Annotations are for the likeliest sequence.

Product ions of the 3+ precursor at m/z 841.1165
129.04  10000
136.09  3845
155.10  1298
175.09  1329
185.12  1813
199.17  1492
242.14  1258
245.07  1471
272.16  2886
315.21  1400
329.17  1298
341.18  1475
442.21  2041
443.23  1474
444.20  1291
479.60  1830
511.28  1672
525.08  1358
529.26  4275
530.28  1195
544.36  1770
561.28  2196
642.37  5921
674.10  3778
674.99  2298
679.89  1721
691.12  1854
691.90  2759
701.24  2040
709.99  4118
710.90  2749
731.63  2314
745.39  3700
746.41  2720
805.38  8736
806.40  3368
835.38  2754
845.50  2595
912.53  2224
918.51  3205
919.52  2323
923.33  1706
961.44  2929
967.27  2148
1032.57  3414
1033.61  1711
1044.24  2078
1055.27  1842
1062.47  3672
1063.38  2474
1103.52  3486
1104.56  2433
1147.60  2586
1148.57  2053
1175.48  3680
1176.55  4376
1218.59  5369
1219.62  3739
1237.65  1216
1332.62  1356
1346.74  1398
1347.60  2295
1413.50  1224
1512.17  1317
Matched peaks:
y7 805.38
y6 642.37
y11 1218.59
y5 529.26
b13^2 709.99
immonium Y 136.09
y12^2 674.10
y11 M+1 1219.62
b7 or b14^2 745.39
b11 1175.48
b10 1062.47
y10 1103.52
y9 1032.57
y7 M+1 806.40
y8 918.51
b9 961.44
y2 272.16
precursor-H2O^3 835.38
y15^2 845.50
b10 M+1 1063.38
y10 M+1 1104.56
y8 M+1 919.52
b5 561.28
y4 442.21
y9 M+1 1033.61
y5-H2O 511.28
y12 1346.74
y1 175.09
y5 M+1 530.28
Candidate sequences:
  VSFARPSSETIKDANLYISGLPR [99%]
Modified residues: none
Molecular formula: C112H181N31O35
Monoisotopic mass: 2520.3336 Da
Bond coverage: 15 of 22
Measured neutral mass: 2520.328 Da

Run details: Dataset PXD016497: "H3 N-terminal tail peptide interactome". Species of origin: Xenopus laevis. Protease for the digest: trypsin. Mass spectrometer: Orbitrap Fusion. Fragmentation method: HCD. Fragment masses are of low resolution, good to about 0.5 m/z.